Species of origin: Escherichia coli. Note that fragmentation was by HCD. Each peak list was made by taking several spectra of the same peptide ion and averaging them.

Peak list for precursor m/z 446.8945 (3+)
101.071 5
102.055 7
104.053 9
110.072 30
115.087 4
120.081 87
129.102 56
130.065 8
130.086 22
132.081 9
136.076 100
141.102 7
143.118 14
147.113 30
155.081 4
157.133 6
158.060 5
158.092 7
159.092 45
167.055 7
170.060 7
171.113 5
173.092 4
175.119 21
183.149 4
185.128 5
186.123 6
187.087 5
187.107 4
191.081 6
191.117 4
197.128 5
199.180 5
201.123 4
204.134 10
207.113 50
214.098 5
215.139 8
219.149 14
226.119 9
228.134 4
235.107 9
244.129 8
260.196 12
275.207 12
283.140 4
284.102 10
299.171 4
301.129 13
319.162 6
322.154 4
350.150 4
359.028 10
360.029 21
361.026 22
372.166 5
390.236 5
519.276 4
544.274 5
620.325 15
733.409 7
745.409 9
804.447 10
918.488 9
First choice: AYWNALTEDKK
Conf.: high
Calculated mass: 1337.6616 Da
Annotation:
102.06	imm(E)
129.10	y1-H2O
130.09	y1-NH3
136.08	imm(Y)
147.11	y1
159.09	imm(W)
187.11	y3-NH3++
207.11	a2
235.11	b2
275.21	y2
299.17	int. NAL
372.17	int. WNA
390.24	y3
519.28	y4
544.27	y9-NH3++
620.33	y5
733.41	y6
804.45	y7
918.49	y8